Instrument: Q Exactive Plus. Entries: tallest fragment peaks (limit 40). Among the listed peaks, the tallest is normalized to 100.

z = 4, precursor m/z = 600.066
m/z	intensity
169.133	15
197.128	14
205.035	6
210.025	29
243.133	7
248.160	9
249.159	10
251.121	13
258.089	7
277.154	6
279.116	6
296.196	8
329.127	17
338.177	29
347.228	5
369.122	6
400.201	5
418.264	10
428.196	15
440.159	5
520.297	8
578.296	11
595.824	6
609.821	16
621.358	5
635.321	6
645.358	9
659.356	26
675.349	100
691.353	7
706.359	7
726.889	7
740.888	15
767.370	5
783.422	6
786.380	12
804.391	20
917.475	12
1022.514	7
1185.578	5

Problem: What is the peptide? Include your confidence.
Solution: MFKLDAGKMPVVYLEPC(+57.02)AVTK
Chance of being right: 99%
Not ruled out: nothing close

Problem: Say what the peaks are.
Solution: 169.133 [PV-28 internal], 197.128 [PV internal], 243.133 [LE internal], 248.160 [y2], 249.159 [YL-28 internal], 251.121 [a2], 258.089 [PC(+57.02) internal], 277.154 [YL internal], 279.116 [b2], 296.196 [PVV internal], 329.127 [PC(+57.02)A internal], 338.177 [y6^2], 347.228 [y3], 418.264 [y4], 428.196 [PC(+57.02)AV internal], 520.297 [b4], 578.296 [y5], 609.821 [b11^2], 635.321 [b5], 659.356 [b12^2], 675.349 [y6], 706.359 [b6], 740.888 [b13^2], 786.380 [y7-18], 804.391 [y7], 917.475 [y8], 1022.514 [b9]

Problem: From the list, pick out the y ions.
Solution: y2, y3, y4, y5, y6, y7 and y8.

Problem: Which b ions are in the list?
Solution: b2, b4, b5, b6, b9, b11, b12 and b13.

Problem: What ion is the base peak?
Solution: Assignment for m/z 675.349: y6, i.e. the last 6 residues (PCAVTK), charge 1+.

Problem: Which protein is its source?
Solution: MAX gene-associated protein (Mga, A2AWL7), residues 456 to 476.